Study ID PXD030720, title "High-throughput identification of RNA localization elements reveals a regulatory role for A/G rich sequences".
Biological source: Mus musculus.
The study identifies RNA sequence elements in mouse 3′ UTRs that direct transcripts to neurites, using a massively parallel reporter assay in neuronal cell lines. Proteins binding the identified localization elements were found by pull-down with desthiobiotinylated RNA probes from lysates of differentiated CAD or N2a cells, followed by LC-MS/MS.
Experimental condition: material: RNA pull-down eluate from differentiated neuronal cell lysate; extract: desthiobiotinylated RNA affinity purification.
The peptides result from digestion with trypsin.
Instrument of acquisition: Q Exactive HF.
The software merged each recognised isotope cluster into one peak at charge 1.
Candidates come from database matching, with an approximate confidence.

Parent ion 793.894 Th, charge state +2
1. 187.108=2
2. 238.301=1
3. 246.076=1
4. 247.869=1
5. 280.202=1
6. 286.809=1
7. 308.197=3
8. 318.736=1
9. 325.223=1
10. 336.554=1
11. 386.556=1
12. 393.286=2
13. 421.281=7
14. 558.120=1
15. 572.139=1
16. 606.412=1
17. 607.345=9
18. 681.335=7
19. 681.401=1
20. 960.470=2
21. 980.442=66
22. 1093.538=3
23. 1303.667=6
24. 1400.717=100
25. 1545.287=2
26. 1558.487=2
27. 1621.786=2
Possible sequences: {"DAPPLLPSDTGQGYR": 0.90}
PTMs: none
Explained intensity: 89%
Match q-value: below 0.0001
From protein: DNA methyltransferase 1-associated protein 1 (Dmap1, Q9JI44)
Position in protein: 67-81
Organism: Mus musculus
What each peak is: 308.197 (int PPL), 421.281 (int PPLL), 607.345 (b6), 681.335 (y6), 980.442 (y9), 1093.538 (y10), 1303.667 (y12), 1400.717 (y13)